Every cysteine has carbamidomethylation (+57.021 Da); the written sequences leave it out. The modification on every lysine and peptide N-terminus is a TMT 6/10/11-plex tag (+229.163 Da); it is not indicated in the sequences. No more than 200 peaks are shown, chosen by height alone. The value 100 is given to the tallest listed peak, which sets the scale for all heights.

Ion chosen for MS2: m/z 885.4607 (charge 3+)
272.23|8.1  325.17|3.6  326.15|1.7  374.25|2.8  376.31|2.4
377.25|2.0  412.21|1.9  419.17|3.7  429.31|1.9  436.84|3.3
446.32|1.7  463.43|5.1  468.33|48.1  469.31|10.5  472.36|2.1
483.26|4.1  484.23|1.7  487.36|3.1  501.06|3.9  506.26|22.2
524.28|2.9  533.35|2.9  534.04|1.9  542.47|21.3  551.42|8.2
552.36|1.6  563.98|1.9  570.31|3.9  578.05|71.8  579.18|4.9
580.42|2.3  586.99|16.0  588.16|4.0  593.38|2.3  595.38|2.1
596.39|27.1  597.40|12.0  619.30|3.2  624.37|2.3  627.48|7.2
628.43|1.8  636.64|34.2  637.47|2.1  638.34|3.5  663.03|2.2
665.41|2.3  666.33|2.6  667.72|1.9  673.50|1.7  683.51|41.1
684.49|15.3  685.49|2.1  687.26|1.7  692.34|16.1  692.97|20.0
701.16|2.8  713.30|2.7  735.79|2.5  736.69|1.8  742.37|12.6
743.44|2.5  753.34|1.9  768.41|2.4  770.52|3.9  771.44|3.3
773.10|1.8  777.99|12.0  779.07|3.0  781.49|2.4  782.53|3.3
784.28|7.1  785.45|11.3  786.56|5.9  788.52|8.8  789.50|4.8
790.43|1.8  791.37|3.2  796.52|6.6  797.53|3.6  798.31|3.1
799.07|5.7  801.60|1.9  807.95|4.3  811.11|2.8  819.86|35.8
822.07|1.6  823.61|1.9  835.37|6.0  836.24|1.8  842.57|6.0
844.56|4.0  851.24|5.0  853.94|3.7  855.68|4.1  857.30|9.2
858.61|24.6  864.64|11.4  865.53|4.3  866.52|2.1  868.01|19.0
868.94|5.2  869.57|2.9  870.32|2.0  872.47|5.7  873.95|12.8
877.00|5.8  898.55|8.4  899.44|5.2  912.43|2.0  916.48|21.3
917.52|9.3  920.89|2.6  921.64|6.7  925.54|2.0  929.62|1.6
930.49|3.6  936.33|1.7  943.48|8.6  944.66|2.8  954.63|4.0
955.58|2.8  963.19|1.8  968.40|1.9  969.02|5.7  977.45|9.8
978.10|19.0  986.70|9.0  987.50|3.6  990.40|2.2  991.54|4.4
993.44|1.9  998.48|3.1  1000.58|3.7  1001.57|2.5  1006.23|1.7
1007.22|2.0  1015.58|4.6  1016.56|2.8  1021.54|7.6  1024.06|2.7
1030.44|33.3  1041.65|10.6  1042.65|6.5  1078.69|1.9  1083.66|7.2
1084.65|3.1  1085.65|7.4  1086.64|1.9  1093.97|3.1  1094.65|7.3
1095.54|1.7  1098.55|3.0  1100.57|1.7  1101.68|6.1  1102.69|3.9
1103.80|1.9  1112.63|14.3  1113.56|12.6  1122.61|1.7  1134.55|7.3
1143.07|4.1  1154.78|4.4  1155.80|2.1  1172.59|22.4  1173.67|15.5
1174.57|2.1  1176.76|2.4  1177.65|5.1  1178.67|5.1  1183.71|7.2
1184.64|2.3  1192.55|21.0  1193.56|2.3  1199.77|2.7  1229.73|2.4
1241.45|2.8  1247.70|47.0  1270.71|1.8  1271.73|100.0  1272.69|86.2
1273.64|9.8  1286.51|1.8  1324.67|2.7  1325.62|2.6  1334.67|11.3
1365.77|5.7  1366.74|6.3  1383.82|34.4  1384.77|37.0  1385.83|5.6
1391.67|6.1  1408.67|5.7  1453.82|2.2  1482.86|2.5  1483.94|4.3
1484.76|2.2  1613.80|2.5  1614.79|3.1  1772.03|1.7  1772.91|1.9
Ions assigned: {"272.23": "y2", "468.33": "y4", "596.39": "y5", "683.51": "y6", "796.52": "y7", "954.63": "y9", "1041.65": "y10", "1112.63": "y11", "1199.77": "y12", "1383.82": "y14", "692.34": "y14 2+", "1482.86": "y15", "742.37": "y15 2+", "551.42": "b3", "638.34": "b4", "785.45": "b5", "872.47": "b6", "943.48": "b7", "1000.58": "b8", "1101.68": "b9", "1172.59": "b10", "586.99": "b10 2+", "1271.73": "b11", "636.64": "b11 2+", "1613.80": "b15", "986.70": "b19 2+", "1030.44": "b20 2+", "1192.55": "b23 2+", "665.41": "y6-H2O", "533.35": "b3-H2O", "925.54": "b7-H2O", "977.45": "b19-H2O 2+", "376.31": "a2", "469.31": "y4 isotope", "552.36": "b3 isotope", "597.40": "y5 isotope", "684.49": "y6 isotope", "786.56": "b5 isotope", "797.53": "y7 isotope", "944.66": "b7 isotope", "955.58": "y9 isotope", "1001.57": "b8 isotope", "1042.65": "y10 isotope", "1102.69": "b9 isotope", "1113.56": "y11 isotope", "1173.67": "b10 isotope", "1272.69": "b11 isotope", "1384.77": "y14 isotope"}
Best hit: SSFSFSAGTAVPSSASASLSQPVPR [0.99]
Mods: only the fixed ones; Elemental formula: C113[13C]4H185N30[15N]O39; Matched intensity: 47%; Bonds covered: 18 of 24; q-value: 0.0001; From protein: Lysine-specific demethylase RSBN1L (RSBN1L, Q6PCB5); Protein positions: 102-126; Species: Homo sapiens; Order taken from the database: S1-F3, P12-S13, A17-S18, P22-V23, P24-R25

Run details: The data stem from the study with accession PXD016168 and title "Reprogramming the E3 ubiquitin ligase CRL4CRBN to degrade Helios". Organism(s): Homo sapiens. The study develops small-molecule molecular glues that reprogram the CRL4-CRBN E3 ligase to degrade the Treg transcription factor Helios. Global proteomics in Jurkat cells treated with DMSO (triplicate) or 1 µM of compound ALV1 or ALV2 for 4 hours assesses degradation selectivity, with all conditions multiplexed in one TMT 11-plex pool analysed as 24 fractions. Protease used: trypsin. Data were collected with CID fragmentation on Orbitrap Fusion Lumos. Expect fragment mass errors of up to 0.5 m/z.